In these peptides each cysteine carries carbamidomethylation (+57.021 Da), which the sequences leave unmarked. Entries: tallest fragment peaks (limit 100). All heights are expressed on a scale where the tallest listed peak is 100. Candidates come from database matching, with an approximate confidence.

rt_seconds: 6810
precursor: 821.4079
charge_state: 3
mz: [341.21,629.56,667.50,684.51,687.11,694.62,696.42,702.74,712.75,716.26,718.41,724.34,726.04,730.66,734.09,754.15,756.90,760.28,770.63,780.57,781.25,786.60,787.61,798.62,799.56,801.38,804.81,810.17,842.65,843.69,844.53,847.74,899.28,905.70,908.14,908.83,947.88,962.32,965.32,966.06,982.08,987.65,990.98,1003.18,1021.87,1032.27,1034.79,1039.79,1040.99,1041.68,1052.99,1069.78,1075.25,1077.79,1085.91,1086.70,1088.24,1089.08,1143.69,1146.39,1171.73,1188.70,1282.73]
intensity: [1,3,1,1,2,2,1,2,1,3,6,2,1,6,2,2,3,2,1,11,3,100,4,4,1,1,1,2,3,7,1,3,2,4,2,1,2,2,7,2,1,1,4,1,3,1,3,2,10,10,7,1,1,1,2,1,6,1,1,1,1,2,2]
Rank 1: YEQLNELLSDPDVVNDSDKLR
Confidence: 99%
Mods: none | Calculated monoisotopic mass: 2461.1973 Da | Intensity explained: 51% | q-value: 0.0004 | From protein: Peptide chain release factor 1 (prfA, A6QIW2) | Location: 12-32 | Species: Staphylococcus aureus | Neutral mass: 2461.202 Da | Stretches of unproven order: Y1-E2, N5-E6, S9-D10, P11-K19, L20-R21
Annotated peaks: y14²⁺ = 786.60 | y17²⁺ = 965.32 | y15²⁺ = 843.69 | y13²⁺ = 730.66 | b19²⁺ = 1088.24 | y11²⁺ = 629.56 | y18²⁺ = 1021.87 | y19²⁺ = 1085.91 | y19³⁺ = 724.34

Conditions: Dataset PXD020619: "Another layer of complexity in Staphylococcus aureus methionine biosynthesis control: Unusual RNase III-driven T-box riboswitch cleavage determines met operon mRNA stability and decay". Species sampled: Staphylococcus aureus subsp. aureus str. Newman. Proteolysis: trypsin. Fragmented by CID. Fragment masses are of low resolution, good to about 0.5 m/z.